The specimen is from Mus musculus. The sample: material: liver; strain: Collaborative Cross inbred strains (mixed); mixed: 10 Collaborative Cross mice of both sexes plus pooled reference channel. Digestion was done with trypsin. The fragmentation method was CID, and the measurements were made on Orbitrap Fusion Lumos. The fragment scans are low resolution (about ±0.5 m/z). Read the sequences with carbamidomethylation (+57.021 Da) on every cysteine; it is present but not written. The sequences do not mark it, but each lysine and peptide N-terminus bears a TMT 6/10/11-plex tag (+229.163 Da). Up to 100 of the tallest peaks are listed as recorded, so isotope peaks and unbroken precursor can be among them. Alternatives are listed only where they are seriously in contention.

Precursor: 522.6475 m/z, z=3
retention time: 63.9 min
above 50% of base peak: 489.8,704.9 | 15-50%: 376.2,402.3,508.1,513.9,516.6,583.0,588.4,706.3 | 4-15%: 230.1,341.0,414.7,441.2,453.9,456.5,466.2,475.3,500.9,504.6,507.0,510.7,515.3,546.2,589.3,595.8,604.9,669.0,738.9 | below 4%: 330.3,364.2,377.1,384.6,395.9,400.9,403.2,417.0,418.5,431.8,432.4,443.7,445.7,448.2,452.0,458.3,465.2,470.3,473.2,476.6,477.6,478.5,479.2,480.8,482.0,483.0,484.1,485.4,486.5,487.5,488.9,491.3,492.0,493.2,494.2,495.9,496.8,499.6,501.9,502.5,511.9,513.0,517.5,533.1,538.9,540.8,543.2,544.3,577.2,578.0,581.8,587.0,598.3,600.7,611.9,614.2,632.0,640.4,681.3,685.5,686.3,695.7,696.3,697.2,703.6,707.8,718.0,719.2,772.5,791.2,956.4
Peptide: GDLVGGLDIVK with a sodium ion in place of a proton (+21.982 Da); the site is not settled
Conf.: probable
Competing matches: none close
From protein: Glutaredoxin-3 (Glrx3, Q9CQM9)
Protein positions: 311-321
Organism: Mus musculus
Neutral mass: 1564.921 Da
Fragment ions: 489.8 (b8++), 583.0 (y9++), 588.4 (y3+), 402.3 (b2+), 516.6 (precursor-H2O+++), 376.2 (y1+), 595.8 (b10++), 475.3 (y2+), 515.3 (b3+), 589.3 (y3+ M+1), 377.1 (y1+ M+1), 403.2 (b2+ M+1)